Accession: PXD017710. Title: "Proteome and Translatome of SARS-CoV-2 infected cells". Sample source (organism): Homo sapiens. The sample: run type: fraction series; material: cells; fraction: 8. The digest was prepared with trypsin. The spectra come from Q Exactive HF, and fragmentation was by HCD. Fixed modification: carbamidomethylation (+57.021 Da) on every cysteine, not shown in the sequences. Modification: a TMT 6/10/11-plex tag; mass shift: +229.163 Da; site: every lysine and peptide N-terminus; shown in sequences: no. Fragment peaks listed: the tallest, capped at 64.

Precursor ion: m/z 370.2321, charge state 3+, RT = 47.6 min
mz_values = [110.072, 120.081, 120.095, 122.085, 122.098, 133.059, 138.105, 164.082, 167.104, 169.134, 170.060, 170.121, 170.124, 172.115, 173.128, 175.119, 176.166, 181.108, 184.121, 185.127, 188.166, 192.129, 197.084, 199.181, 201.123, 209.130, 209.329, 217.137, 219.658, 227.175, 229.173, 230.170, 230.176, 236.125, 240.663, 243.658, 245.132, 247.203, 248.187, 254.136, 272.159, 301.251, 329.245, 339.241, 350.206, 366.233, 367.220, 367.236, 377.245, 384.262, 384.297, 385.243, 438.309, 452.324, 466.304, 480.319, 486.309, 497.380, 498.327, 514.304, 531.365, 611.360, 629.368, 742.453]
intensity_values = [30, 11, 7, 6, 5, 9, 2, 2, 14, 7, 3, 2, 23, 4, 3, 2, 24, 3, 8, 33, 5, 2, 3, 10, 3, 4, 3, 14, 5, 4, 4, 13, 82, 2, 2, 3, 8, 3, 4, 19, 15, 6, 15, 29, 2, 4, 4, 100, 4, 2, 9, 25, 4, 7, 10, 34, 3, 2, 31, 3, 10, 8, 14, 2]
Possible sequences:
1. HLVLNQR (tentative, 45%)
2. HLLRQGR (speculative, 15%)
Labelled peaks, assuming the first:
110.07	imm H
175.12	y(1)
184.12	b(1)^2
240.66	b(2)^2
339.24	a(1)
367.24	b(1)
452.32	a(2)
480.32	b(2)
629.37	y(5)
742.45	y(6)